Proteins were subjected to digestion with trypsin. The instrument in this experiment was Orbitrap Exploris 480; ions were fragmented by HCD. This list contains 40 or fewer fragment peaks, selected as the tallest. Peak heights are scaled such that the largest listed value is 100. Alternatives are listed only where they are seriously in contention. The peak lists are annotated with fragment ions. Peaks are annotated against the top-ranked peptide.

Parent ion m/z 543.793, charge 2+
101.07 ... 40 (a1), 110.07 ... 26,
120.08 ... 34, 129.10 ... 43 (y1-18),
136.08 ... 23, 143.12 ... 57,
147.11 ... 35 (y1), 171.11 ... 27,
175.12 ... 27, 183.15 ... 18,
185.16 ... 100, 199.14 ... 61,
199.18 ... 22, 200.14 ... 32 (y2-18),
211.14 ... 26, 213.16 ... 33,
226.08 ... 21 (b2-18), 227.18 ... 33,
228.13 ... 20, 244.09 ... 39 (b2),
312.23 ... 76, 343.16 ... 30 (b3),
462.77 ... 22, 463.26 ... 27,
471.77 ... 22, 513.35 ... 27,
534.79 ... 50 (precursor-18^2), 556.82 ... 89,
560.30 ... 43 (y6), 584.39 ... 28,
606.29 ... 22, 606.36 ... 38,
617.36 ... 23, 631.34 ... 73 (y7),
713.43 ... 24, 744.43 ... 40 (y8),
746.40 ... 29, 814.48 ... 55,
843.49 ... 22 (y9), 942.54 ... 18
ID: QDVLAAAEAAK
Confidence: almost certain, 99%
Modified residues: none | Intensity explained: 32% | Bonds covered: 5 of 10 | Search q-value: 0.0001 | Neutral mass: 1085.571 Da